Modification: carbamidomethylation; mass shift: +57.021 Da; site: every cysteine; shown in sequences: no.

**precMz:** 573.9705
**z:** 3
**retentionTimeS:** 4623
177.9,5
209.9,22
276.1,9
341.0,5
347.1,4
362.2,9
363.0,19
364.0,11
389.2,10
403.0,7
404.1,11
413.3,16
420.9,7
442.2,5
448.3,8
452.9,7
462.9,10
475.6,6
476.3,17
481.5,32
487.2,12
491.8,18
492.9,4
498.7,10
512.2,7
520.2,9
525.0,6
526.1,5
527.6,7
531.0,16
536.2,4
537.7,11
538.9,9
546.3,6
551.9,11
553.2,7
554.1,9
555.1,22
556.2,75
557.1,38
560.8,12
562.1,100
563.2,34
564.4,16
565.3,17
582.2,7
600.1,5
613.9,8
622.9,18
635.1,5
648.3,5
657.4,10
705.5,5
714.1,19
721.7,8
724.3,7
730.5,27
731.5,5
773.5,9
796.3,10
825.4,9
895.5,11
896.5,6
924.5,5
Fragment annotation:
276.1 → y2 +TR
389.2 → y3 +L
476.3 → y4 +S
724.3 → y6 +FT
825.4 → y7 +T
413.3 → y7++
924.5 → y8 +V
462.9 → y8++
512.2 → y9++ +V
560.8 → y10++ +P
730.5 → y13++ +PLE
600.1 → b5
895.5 → b8 +PVV
448.3 → b8++
498.7 → b9++ +T
622.9 → b11++ +FT
773.5 → b14++ +SLT
582.2 → b5-H2O
613.9 → b11-H2O++
657.4 → b12-H2O++
714.1 → b13-H2O++
796.3 → b7 or y14++
896.5 → b8 isotope
Proposed sequence: EMPLEPVVTFTSLTR (confidence 99%)
Modified residues: none | Precursor error: -1.0 ppm | Intensity explained: 29% | Backbone bonds with an ion: 10 of 14 | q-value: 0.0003 | Precursor neutral mass: 1718.890 Da | Order not shown by the fragments: E1-M2, P3-E5, F10-T11

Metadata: Cleavage enzyme: trypsin. Acquired with CID fragmentation. Low-resolution MS/MS; allow 0.5 m/z on fragment masses.